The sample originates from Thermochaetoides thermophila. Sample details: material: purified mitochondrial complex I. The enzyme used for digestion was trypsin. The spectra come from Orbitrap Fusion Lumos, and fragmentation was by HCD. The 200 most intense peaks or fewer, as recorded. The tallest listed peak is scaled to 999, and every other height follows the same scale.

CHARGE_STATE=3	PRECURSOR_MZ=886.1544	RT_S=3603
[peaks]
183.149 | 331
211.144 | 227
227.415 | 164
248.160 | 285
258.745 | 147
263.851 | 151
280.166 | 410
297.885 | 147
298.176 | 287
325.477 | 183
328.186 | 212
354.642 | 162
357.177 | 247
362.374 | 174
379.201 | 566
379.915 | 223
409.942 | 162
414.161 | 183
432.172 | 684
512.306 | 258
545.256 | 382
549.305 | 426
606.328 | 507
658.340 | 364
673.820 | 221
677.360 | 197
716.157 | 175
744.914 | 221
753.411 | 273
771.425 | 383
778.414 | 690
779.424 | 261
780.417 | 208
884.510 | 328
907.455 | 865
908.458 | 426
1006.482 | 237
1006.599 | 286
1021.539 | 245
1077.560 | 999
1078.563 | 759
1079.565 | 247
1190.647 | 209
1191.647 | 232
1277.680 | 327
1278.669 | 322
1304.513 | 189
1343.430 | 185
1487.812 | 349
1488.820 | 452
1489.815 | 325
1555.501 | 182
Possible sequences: {"STNEILLLDVAPLSLGIETAGGIMTK": "99%"}
Molecular formula: C117H202N28O39S; Theoretical neutral mass: 2655.4405 Da; Precursor error: +0.3 ppm; Bonds covered: 16 of 25; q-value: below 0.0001; Protein match: Heat shock protein 70-like protein (CTHT_0007430, G0RYP6); Location: 386-411; Species: Chaetomium thermophilum; Observed mass: 2655.441 Da
Peaks accounted for: 183.15 (int(PL-CO)), 211.14 (int(PL)), 248.16 (y(2)), 280.17 (int(PLS-H2O)), 298.18 (int(PLS)), 328.19 (int(LDV)), 357.18 (int(NEI)), 379.20 (y(3)), 414.16 (b(4)-H2O), 432.17 (b(4)), 545.26 (b(5)), 549.31 (y(5)), 606.33 (y(6)), 658.34 (b(6)), 677.36 (y(7)), 753.41 (b(7)-H2O), 771.43 (b(7)), 778.41 (y(8)), 779.42 (y(8) isotope), 884.51 (b(8)), 907.46 (y(9)), 908.46 (y(9) isotope), 1077.56 (y(11)), 1078.56 (y(11) isotope), 1079.57 (y(11) 2nd isotope), 1190.65 (y(12)), 1191.65 (y(12) isotope), 1277.68 (y(13)), 1487.81 (y(15)), 1488.82 (y(15) isotope), 1489.82 (y(15) 2nd isotope)